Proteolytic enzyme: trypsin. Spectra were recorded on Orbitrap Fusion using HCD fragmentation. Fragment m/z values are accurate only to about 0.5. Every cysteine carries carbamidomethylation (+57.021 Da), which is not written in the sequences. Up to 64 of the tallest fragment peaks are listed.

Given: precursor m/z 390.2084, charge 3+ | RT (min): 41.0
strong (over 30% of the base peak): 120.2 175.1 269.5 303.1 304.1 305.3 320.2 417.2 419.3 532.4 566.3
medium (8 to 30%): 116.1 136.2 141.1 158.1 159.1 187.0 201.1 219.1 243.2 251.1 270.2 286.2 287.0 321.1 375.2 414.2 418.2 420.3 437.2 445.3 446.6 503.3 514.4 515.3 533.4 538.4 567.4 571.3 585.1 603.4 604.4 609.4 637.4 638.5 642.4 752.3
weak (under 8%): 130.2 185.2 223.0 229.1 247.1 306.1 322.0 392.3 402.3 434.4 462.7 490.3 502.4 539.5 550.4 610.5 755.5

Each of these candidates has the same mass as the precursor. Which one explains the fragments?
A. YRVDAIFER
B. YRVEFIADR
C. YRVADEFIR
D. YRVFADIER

YRVFADIER, option D. Totals of matched b and y ions: 7 for A, 5 for B, 7 for C and 12 for D.

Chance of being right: 0.99
Peak assignments: 175.1 -> y_1, 304.1 -> y_2, 417.2 -> y_3, 532.4 -> y_4, 603.4 -> y_5, 503.3 -> y_8(2+), 320.2 -> b_2, 419.3 -> b_3, 566.3 -> b_4, 637.4 -> b_5, 752.3 -> b_6, 158.1 -> y_1-NH3, 286.2 -> y_2-H2O, 303.1 -> b_2-NH3, 402.3 -> b_3-NH3, 120.2 -> F immonium, 418.2 -> y_3 13C, 420.3 -> b_3 13C, 533.4 -> y_4 13C, 567.4 -> b_4 13C